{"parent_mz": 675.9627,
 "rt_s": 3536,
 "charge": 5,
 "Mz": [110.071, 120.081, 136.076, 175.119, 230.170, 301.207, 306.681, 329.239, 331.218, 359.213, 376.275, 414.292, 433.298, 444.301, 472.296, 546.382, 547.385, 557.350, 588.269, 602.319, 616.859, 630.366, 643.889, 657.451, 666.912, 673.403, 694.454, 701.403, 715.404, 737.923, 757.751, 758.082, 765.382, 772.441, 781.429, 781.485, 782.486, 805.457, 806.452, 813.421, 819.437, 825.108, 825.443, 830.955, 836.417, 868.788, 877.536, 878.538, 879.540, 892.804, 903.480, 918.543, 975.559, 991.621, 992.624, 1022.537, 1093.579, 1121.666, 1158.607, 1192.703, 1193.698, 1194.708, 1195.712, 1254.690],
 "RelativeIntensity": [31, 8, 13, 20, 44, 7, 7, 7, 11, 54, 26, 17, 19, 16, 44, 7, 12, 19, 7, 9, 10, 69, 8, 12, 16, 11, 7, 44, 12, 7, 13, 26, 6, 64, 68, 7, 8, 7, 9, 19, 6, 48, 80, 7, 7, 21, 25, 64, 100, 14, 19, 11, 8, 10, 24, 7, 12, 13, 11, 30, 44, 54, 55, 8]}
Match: (tmt)-AITDAAMMAEELK(tmt)K(tmt)EQDTSAHLER [90%]
Modifications: a TMT 6/10/11-plex tag on the N-terminus, a TMT 6/10/11-plex tag on K13 and a TMT 6/10/11-plex tag on K14
Molecular formula: C135[13C]12H246N35[15N]3O47S2
Theoretical neutral mass: 3374.7783 Da
Matched intensity: 41%
Order not shown by the fragments: T3-D4, E10-D17, T18-E23
Matched peaks: 825.443 (y17^3+ M+1), 630.366 (b4), 781.429 (y16^3+), 772.441 (b6), 825.108 (y17^3+), 701.403 (b5), 230.170 (tag ion), 110.071 (imm(H)), 758.082 (y15^3+ M+1), 868.788 (y18^3+), 175.119 (y1), 813.421 (y7), 903.480 (b7), 414.292 (b2), 757.751 (y15^3+), 673.403 (a5), 301.207 (b1)

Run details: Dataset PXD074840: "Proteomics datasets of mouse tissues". Sample species: Mus musculus. Enzyme used for proteolysis: trypsin. Tandem mass spectra were obtained on Orbitrap Exploris 240 by means of HCD fragmentation.